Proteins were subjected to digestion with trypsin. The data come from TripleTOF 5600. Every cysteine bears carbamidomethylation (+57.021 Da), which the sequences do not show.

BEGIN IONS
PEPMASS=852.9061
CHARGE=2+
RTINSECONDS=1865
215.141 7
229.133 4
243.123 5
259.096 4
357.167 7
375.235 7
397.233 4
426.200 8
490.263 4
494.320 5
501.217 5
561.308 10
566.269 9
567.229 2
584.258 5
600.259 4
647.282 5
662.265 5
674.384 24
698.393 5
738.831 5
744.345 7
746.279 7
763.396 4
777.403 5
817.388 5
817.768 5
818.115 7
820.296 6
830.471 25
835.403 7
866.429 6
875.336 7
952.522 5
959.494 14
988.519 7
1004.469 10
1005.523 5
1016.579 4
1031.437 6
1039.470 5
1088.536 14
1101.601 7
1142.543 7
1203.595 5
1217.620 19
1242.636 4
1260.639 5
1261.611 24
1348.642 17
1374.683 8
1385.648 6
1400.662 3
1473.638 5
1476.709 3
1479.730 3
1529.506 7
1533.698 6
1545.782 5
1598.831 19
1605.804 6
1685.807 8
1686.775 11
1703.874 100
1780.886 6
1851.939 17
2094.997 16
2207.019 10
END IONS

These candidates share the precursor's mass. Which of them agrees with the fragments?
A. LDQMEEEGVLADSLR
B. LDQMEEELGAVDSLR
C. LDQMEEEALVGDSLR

Option: A; peptide: LDQMEEEGVLADSLR. Matching b and y ions: 15 for A, 12 for B and 12 for C.

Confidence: high
Annotated peaks:
m/z 357.167: b3
m/z 375.235: y3
m/z 490.263: y4
m/z 561.308: y5
m/z 674.384: y6
m/z 738.831: y13^2+
m/z 746.279: b6
m/z 830.471: y8
m/z 875.336: b7
m/z 959.494: y9
m/z 1031.437: b9
m/z 1088.536: y10
m/z 1217.620: y11
m/z 1348.642: y12
m/z 1476.709: y13